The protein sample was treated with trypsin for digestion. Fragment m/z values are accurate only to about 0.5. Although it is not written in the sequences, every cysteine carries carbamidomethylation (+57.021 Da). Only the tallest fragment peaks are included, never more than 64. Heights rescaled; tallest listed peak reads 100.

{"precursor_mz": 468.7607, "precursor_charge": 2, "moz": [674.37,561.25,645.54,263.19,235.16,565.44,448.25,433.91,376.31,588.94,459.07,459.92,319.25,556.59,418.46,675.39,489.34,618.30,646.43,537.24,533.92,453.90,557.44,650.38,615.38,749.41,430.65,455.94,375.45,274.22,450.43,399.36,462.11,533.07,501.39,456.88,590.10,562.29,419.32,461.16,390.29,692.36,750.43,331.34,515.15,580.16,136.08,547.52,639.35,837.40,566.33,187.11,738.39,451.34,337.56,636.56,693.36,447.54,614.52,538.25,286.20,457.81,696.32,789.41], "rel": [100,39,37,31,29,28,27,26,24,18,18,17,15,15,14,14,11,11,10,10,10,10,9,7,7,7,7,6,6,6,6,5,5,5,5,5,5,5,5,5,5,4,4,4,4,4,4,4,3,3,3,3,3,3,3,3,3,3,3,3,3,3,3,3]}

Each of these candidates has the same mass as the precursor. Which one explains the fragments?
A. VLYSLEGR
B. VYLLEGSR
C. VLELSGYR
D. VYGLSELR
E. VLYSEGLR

B, VYLLEGSR. For the b and y ions, the match counts are 4 for A, 11 for B, 2 for C, 5 for D and 4 for E.

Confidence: 99%
Assigned peaks:
- 136.08: imm Y
- 235.16: a2
- 263.19: b2
- 319.25: y3
- 376.31: b3
- 448.25: y4
- 489.34: b4
- 561.25: y5
- 562.29: y5 13C
- 618.30: b5
- 674.37: y6
- 837.40: y7